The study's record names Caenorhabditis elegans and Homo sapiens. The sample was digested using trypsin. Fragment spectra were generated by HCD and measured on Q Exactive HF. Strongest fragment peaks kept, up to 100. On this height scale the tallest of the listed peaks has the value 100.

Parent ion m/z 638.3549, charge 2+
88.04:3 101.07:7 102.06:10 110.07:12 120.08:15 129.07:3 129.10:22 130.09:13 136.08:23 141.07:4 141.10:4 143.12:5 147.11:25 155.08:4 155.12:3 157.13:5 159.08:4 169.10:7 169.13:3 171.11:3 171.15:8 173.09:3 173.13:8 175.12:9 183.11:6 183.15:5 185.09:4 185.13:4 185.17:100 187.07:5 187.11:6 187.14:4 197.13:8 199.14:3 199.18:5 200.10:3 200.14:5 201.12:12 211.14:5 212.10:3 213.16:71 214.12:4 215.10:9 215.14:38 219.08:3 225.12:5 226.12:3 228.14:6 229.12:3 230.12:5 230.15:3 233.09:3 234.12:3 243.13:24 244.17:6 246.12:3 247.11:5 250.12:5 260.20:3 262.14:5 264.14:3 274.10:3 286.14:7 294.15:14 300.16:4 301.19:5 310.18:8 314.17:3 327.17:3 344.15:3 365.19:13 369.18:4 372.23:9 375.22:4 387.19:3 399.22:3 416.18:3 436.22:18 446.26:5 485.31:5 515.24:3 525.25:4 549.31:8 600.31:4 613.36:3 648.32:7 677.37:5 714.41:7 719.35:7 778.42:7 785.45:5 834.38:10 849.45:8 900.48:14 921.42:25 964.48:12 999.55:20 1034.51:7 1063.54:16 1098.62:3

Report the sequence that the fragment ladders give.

Precursor: m/z 638.3549; charge: 2+; neutral mass: 1274.695 Da.

Beginning at water plus a proton (19.018), read the y ions from the C-terminus:
y1 147.11: +128.09 = K
y2 294.15: +147.04 = M(+15.99)
y3 365.19: +71.04 = A
y4 436.22: +71.03 = A
y5 549.31: +113.09 = L/I
y6 677.37: +128.06 = Q
y7 778.42: +101.05 = T
y8 849.45: +71.03 = A
y9 964.48: +115.03 = D
y10 1063.54: +99.06 = V
Between the last y ion and the whole peptide (MH+): 212.16 = a gap that could be L/I + V

Together the steps give <212.16>VDATQLAAM(+15.99)K, with each open stretch written as its mass. Read L as L or I.

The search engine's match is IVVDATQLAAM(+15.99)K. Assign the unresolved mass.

IV weighs 212.152, for the gap of 212.16.
The peptide's calculated mass is 1274.690 Da.

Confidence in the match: confident
Ions assigned: 185.17 -> a(2)+; 213.16 -> b(2)+; 147.11 -> y(1)+; 129.10 -> y(1)-H2O+; 999.55 -> y(10)-CH4SO+; 436.22 -> y(4)+; 1063.54 -> y(10)+; 900.48 -> y(9)-CH4SO+; 294.15 -> y(2)+; 365.19 -> y(3)+; 130.09 -> y(1)-NH3+; 964.48 -> y(9)+; 372.23 -> y(4)-CH4SO+; 849.45 -> y(8)+; 549.31 -> y(5)+; 101.07 -> immonium Q; 778.42 -> y(7)+; 714.41 -> y(7)-CH4SO+; 286.14 -> internal-VDA; 485.31 -> y(5)-CH4SO+; 301.19 -> y(3)-CH4SO+; 677.37 -> y(6)+; 785.45 -> y(8)-CH4SO+; 230.15 -> y(2)-CH4SO+; 314.17 -> internal-VVD; 387.19 -> internal-VDAT; 88.04 -> immonium D; 1098.62 -> y(11)-CH4SO+; 613.36 -> y(6)-CH4SO+; 416.18 -> internal-DATQ